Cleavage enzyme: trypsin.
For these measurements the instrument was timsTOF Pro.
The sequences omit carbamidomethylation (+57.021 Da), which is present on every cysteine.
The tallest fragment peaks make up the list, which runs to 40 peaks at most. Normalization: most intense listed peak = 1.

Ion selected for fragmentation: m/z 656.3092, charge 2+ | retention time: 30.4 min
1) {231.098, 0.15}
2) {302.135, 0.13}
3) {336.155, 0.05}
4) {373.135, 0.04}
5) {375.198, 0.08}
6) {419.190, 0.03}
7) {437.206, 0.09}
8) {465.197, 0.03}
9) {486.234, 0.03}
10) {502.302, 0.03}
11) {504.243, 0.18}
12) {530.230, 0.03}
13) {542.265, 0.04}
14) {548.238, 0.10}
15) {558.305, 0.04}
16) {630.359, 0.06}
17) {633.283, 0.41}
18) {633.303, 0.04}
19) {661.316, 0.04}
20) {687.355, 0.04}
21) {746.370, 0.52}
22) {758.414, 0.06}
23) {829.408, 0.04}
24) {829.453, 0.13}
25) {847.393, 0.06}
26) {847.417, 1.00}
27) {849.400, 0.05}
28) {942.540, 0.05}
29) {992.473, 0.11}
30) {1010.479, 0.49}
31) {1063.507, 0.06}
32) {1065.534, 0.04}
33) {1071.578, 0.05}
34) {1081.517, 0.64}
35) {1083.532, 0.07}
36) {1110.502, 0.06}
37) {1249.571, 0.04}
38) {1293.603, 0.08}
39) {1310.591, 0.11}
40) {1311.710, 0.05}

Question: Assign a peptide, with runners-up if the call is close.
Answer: TEAYTLEEAER
ID confidence: 99%

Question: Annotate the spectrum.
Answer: 847.417 -> y7, 1081.517 -> y9, 746.370 -> y6, 1010.479 -> y8, 633.283 -> y5, 504.243 -> y4, 231.098 -> b2, 302.135 -> b3, 992.473 -> y8-H2O, 548.238 -> b5-H2O, 437.206 -> a4, 375.198 -> y3, 1063.507 -> y9-H2O, 336.155 -> internal AYT, 661.316 -> b6-H2O, 829.408 -> y7-H2O, 465.197 -> b4, 486.234 -> y4-H2O